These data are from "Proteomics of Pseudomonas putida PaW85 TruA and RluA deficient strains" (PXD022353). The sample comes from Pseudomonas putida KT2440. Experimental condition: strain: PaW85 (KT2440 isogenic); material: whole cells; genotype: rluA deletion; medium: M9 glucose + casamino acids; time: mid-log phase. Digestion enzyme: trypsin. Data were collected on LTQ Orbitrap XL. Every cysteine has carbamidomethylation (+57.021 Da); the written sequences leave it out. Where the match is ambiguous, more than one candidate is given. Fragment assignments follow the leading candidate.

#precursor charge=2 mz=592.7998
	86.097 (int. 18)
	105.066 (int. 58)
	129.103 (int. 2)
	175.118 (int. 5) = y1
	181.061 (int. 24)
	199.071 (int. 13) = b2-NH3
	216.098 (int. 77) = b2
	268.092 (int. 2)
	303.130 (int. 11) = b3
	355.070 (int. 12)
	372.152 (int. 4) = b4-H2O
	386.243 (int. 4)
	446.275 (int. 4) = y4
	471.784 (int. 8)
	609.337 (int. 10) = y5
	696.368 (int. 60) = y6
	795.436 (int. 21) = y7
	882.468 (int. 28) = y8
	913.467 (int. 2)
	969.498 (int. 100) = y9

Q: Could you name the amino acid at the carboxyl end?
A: Arginine [R].

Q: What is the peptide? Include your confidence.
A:
1) SQSSVSYTVAR | near certain, 99%

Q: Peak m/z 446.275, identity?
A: The peak at m/z 446.275 comes from y4, that is, the last 4 residues (TVAR), charge 1+.

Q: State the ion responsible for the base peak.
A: m/z 969.498 is due to y9, that is, the last 9 residues (SSVSYTVAR), charge 1+.

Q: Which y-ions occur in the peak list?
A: y1, y4, y5, y6, y7, y8 and y9.

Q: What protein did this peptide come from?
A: Transcriptional regulator, LysR family (PP_4539, Q88EC7), residues 33 to 43.